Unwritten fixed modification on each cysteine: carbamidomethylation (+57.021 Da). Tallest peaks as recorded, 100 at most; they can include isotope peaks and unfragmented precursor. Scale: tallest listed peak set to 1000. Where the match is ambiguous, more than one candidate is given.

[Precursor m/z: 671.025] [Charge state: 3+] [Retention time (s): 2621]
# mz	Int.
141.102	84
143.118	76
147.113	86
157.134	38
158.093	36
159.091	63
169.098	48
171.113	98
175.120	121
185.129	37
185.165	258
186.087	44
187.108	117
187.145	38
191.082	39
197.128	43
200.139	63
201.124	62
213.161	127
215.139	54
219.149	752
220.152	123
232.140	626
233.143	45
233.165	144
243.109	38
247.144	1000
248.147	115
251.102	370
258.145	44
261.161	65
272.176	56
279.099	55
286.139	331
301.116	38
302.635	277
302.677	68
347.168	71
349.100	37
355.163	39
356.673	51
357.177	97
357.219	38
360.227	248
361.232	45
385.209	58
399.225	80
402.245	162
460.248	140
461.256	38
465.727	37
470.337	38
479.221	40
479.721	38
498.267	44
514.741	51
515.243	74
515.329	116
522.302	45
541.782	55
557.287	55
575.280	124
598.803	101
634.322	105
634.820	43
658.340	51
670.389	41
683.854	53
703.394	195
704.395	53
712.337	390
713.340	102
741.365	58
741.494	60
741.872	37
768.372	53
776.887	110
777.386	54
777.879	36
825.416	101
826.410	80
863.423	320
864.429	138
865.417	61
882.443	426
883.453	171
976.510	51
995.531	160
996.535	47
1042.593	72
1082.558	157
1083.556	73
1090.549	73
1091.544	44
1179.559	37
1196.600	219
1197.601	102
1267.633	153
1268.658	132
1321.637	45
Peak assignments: 143.118 is int. VA-CO, 158.093 is y1-NH3, 171.113 is int. VA, 175.120 is y1, 185.165 is int. IV-CO, 186.087 is int. AN, 201.124 is int. SL, 213.161 is int. IV, 219.149 is a2, 220.152 is a2 M+1, 232.140 is y2, 233.143 is y2 M+1, 233.165 is int. FI-CO, 247.144 is b2, 248.147 is b2 M+1, 258.145 is int. SLG, 261.161 is int. FI, 286.139 is int. VAD, 347.168 is y3, 356.673 is y6 2+, 357.177 is int. ADVA, 360.227 is b3, 361.232 is b3 M+1, 385.209 is int. VADV, 399.225 is int. IVAD, 460.248 is y4, 461.256 is y4 M+1, 498.267 is y9 2+, 541.782 is y10 2+, 575.280 is y5, 598.803 is y11 2+, 634.322 is y12 2+, 634.820 is y12 2+ M+1, 683.854 is y13 2+, 712.337 is y6, 713.340 is y6 M+1, 741.365 is y14 2+, 741.872 is y14 2+ M+1, 768.372 is y15-NH3 2+, 776.887 is y15 2+, 777.386 is y15 2+ M+1, 825.416 is y7, 865.417 is y8-NH3, 882.443 is y8, 883.453 is y8 M+1, 995.531 is y9, 996.535 is y9 M+1, 1082.558 is y10, 1083.556 is y10 M+1, 1196.600 is y11, 1197.601 is y11 M+1, 1267.633 is y12
Proposed sequence: VFIVADVANSLGIHDIDGR (confidence 99%)
Modifications: none
Molecular formula: C89H143N25O28
Theoretical neutral mass: 2010.0534 Da
Share of listed intensity explained: 67%
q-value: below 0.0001
Protein: Dehydrogenase:reductase SDR family (EmuJ_000410100, A0A068XWW4)
Residues: 352-370
Taxon: Echinococcus multilocularis
Measured neutral mass: 2010.053 Da
Residues the ladder does not order: V1-F2

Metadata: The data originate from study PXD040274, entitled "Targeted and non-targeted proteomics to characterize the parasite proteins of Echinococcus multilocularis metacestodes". Source organism: Echinococcus multilocularis. Conditions of this sample: material: metacestode vesicle tissue; method: nanoLC C18, Q Exactive, data-dependent label-free. Cleaved with trypsin. Fragmentation technique: HCD.